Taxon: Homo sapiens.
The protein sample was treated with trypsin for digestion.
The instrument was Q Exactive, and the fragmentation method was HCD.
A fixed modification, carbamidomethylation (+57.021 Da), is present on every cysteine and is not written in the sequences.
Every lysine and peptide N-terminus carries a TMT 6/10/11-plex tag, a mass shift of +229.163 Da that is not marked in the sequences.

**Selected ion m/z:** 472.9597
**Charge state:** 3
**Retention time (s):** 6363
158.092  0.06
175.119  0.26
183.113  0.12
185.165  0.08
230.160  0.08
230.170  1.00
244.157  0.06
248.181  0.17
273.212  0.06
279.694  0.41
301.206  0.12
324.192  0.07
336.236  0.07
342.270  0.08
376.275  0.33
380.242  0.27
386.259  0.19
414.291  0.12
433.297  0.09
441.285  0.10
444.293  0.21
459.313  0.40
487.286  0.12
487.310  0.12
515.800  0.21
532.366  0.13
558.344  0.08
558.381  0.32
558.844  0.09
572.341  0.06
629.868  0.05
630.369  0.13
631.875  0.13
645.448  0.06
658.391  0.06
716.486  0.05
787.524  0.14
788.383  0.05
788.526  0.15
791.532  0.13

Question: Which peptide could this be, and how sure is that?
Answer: {"KGDVDGLVR": 0.90}

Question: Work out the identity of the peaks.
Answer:
ion	m/z
y1-NH3	158.092
y1	175.119
intact tag	230.170
b3^2	380.242
y4	444.293
b5^2	487.286
b6^2	515.800
b7^2	572.341
y6	658.391

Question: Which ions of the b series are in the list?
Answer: b3, b5, b6 and b7.

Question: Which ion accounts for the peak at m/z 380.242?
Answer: Peak m/z 380.242 -> b3^2: the first 3 residues (KGD), charge 2+.